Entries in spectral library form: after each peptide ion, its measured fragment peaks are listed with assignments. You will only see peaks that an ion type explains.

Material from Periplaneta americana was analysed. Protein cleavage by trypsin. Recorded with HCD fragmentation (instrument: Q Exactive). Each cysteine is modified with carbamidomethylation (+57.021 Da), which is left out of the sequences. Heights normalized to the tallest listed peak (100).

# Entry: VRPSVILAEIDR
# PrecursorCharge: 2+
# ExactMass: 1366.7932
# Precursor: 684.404
175.119/75 (y1)
239.151/81 (b2-NH3)
256.177/39 (b2)
273.120/9 (y2-NH3)
403.229/20 (y3)
556.826/8 (y10^2)
603.314/5 (y5)
626.353/7 (y11-NH3^2)
675.397/9 (parent-H2O^2)
716.391/6 (y6)
765.508/5 (b7)
836.534/7 (b8)
965.584/27 (b9)
1112.632/100 (y10)
1193.691/54 (b11)
Probability: 99%